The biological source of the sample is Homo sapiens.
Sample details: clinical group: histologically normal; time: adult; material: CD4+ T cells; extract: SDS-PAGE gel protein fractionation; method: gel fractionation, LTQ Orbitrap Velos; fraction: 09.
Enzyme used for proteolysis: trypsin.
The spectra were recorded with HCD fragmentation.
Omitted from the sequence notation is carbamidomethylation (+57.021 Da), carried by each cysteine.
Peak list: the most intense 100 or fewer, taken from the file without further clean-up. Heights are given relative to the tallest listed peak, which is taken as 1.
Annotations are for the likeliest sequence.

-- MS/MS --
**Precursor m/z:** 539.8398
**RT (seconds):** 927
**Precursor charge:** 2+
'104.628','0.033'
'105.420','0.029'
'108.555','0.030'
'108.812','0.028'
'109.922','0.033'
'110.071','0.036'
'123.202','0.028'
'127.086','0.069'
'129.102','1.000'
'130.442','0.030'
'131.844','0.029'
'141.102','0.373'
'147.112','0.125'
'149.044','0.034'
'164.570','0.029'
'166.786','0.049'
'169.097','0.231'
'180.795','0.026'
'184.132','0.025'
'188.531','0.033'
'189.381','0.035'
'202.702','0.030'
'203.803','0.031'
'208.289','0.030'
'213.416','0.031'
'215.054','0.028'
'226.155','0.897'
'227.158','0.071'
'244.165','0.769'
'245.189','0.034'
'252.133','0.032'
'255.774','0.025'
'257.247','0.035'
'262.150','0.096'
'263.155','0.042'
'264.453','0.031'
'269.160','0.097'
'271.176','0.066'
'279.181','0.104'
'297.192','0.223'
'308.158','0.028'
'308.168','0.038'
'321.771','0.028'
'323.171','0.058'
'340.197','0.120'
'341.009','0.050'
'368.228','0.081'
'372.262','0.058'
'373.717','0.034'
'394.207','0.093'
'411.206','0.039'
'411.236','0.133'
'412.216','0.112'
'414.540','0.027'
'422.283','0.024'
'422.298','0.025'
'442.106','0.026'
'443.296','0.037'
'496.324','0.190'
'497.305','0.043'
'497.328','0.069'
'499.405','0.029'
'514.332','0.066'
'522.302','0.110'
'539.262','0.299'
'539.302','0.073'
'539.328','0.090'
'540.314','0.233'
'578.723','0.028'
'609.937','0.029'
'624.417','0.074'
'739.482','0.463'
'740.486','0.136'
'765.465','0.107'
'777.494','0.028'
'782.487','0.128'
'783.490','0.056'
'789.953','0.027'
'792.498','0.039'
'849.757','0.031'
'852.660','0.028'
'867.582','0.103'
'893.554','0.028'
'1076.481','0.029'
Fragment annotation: y1 +K = 147.112; y2 +P = 244.165; y3 +K = 372.262; y4 +A = 443.296; y5 +A = 514.332; y7 +PK = 739.482; y8 +K = 867.582; b3 +[Carbamyl]-APK = 340.197; y1-H2O = 129.102; y2-H2O = 226.155; y5-NH3 = 497.305; b3-NH3 = 323.171; int. KAA = 271.176; int. PKA = 297.192; int. PKAA = 368.228; int. PKAAK = 496.324; y2-H2O+i = 227.158; int. PKAAK+i = 497.328; y7+i = 740.486
Suggested sequence: [Carbamyl]-APKPKAAKPK (near certain)
PTMs: carbamylation on the N-terminus | Elemental formula: C49H87N15O12 | Calculated monoisotopic mass: 1077.6659 Da | Error: -0.8 ppm | Explained intensity: 54% | Backbone bonds with an ion: 7 of 9 | Protein: Histone H1.3 (H1-3, P16402) | Position in protein: 195-204 | Measured neutral mass: 1077.665 Da